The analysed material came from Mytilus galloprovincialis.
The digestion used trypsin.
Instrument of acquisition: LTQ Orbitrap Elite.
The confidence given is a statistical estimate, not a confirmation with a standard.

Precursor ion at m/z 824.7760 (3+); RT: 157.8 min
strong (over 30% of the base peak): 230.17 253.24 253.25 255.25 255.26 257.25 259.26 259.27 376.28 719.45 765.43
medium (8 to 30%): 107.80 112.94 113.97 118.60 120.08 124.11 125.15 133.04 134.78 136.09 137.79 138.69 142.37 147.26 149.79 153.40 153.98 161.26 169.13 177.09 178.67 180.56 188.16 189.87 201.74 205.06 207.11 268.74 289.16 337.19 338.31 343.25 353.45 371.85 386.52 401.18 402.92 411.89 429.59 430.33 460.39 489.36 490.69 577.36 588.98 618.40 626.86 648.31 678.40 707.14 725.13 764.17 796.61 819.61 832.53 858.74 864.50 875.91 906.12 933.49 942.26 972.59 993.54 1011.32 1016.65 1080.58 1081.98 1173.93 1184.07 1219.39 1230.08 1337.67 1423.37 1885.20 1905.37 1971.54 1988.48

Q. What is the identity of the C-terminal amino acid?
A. Lysine, K.

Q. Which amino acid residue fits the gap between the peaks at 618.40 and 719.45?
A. The separation is 101.05, consistent with threonine (T) at residue mass 101.05.

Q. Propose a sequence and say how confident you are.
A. [TMT6plex]-ISFTSVESC[Carbamidomethyl]PVGM[Oxidation]ITELK[TMT6plex]
Estimated confidence: confident

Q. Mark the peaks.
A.
mz,ion
120.08,F immonium
133.04,C(cam) immonium
230.17,whole tag
343.25,b1
376.28,y1
489.36,y2
577.36,b3
618.40,y3
678.40,b4
719.45,y4
765.43,b5
832.53,y5
864.50,b6
993.54,b7
1080.58,b8
1337.67,b10